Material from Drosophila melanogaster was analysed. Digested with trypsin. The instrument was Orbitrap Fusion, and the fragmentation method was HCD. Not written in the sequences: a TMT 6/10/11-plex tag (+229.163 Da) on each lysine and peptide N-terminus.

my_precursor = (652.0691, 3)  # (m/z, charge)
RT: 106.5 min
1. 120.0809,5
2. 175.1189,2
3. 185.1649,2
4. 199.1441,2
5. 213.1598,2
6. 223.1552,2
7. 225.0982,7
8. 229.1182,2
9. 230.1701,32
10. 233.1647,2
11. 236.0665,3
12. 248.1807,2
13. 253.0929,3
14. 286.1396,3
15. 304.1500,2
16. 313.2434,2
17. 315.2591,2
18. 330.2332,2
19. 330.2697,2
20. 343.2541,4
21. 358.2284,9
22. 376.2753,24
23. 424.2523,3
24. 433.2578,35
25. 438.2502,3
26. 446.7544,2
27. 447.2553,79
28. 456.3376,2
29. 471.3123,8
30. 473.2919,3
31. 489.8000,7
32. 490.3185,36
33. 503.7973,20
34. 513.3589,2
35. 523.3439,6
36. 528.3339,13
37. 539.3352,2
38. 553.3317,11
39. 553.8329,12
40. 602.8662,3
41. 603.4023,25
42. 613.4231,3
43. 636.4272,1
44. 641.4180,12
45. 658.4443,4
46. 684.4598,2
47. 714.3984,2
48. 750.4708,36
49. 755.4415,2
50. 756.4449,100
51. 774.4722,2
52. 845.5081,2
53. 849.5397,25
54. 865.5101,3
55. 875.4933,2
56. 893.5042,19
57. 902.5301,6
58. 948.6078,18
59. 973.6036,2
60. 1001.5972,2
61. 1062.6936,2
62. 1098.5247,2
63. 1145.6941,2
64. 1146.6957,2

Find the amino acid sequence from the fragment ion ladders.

The 3+ precursor ion, m/z 652.0691, has neutral mass 1953.185 Da.

Here is the y series, read from the C-terminus and starting from water plus a proton (19.018):
y1 376.2753: +357.2575 = K(+229.16)
y2 490.3185: +114.0432 = N
y3 603.4023: +113.0838 = L/I
y4 750.4708: +147.0685 = F
y5 849.5397: +99.0689 = V
y6 948.6078: +99.0681 = V
MH+ - last y ion: 1005.58 = a gap of unknown composition

b ions read from the N-terminal end; the starting point is a proton (1.007):
b1 358.2284: +357.2211 = Q with the terminal +229.16
b2 471.3123: +113.0839 = L/I
b3 528.3339: +57.0216 = G
b4 641.4180: +113.0841 = L/I
b5 756.4449: +115.0269 = D
b6 893.5042: +137.0593 = H

b 893.5042 plus y 948.6078 differs from the neutral mass plus two protons by 113.09 = L/I

QIGIDHIVVFINK, calculated mass 1953.182 Da, is the peptide that was matched. The masses do not tell L from I, so that choice is not read from the ladders.

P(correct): 99%
Annotation:
y1: 376.28
y2: 490.32
y3: 603.40
y4: 750.47
y5: 849.54
y6: 948.61
b1: 358.23
b2: 471.31
b3: 528.33
b4: 641.42
b5: 756.44
b6: 893.50
b6++: 447.26
b7++: 503.80
b8++: 553.33
b9++: 602.87
y2-NH3: 473.29
b6-H2O: 875.49
b6-H2O++: 438.25
a1: 330.23
a4: 613.42
a6: 865.51
IV-CO internal: 185.16
VV internal: 199.14
IV internal: 213.16
DH-CO internal: 225.10
ID internal: 229.12
DH internal: 253.09
GID internal: 286.14
imm(F): 120.08
cleaved tag: 230.17
b8++ iso1: 553.83